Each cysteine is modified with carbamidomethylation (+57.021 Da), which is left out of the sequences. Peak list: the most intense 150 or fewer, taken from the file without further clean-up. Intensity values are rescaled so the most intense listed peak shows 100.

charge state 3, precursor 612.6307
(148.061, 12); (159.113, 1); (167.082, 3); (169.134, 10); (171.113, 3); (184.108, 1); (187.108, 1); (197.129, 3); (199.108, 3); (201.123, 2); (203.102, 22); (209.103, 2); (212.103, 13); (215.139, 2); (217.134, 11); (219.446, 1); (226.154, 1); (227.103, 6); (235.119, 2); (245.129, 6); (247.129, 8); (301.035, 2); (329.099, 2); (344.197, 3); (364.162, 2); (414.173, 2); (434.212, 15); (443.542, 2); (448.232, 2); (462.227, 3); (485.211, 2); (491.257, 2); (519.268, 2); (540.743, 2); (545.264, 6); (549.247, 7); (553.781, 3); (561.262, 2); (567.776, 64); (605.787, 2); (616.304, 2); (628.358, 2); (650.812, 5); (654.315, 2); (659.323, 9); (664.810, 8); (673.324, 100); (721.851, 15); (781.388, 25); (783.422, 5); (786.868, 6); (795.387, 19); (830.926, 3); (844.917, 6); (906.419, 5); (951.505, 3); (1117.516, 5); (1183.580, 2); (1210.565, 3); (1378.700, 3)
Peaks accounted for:
- y1 +E, 148.06
- y2 +V, 247.13
- b7(2+), 462.23
- b9(2+) +PN, 567.78
- b10(2+) +P, 616.30
- b11(2+) +N, 673.32
- b12(2+) +P, 721.85
- b13(2+) +F, 795.39
- b14(2+) +V, 844.92
- b7-NH3, 906.42
- b9-NH3, 1117.52
- b11-NH3(2+), 664.81
- b13-NH3(2+), 786.87
- int PN-CO, 184.11
- int PN, 212.10
- int FP-CO, 217.13
- int FP, 245.13
- int PFV, 344.20
- int RYN, 434.21
Candidate: GRERYNFPNPNPFVE
Chance of being right: 99%
Modified residues: none
Explained intensity: 64%
Cleavages seen: 7 of 14
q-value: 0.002
From protein: Eukaryotic translation initiation factor 3 subunit D (Eif3d, O70194)
Measured neutral mass: 1834.870 Da
Stretches of unproven order: G1-F7, P8-N9

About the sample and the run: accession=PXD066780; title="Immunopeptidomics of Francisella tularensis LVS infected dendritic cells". No protease digestion was performed before the peptides were measured. MS/MS acquired on Q Exactive.